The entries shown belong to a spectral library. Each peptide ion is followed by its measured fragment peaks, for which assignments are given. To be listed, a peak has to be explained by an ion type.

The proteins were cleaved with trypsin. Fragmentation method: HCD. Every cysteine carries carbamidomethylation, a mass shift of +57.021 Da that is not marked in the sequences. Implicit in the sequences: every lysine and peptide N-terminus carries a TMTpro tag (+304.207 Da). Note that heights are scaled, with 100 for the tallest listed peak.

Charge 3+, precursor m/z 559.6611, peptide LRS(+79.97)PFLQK
527.002, 100% [precursor-98(3+)]
371.201, 52% [b(3)(2+)]
322.212, 50% [b(3)-98(2+)]
936.580, 44% [y(5)]
579.376, 33% [y(2)]
451.318, 31% [y(1)]
643.419, 23% [b(3)-98]
692.460, 23% [y(3)]
549.803, 13% [b(6)(2+)]
553.657, 12% [precursor-18(3+)]
562.350, 11% [y(2)-17]
493.261, 11% [b(5)(2+)]
613.832, 10% [b(7)(2+)]
287.702, 9% [b(2)(2+)]
305.213, 9% [whole tag]
418.297, 7% [b(1)]
468.794, 7% [y(5)(2+)]
561.366, 5% [y(2)-18]
Posterior probability: 0.99

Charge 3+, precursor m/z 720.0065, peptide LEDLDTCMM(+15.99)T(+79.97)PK
548.370, 100% [y(2)]
662.364, 51% [b(3)]
890.474, 50% [b(5)]
451.317, 39% [y(1)]
631.406, 33% [y(3)-98]
775.447, 29% [b(4)]
1151.549, 26% [b(7)]
991.521, 23% [b(6)]
778.441, 20% [y(4)-98]
389.724, 18% [y(4)-98(2+)]
973.510, 18% [b(6)-18]
418.296, 15% [b(1)]
274.688, 15% [y(2)(2+)]
547.338, 13% [b(2)]
1282.588, 12% [b(8)]
316.206, 11% [y(3)-98(2+)]
305.213, 11% [whole tag]
1123.555, 10% [a(7)]
1133.539, 9% [b(7)-18]
104.052, 8% [immonium M]
455.244, 6% [y(5)-98(2+)]
909.480, 6% [y(5)-98]
279.082, 4% [int(MM(+15.99))]
535.259, 4% [y(6)-98(2+)]
229.117, 4% [int(DL)]
876.416, 3% [y(4)]
390.302, 3% [a(1)]
Posterior probability: 0.99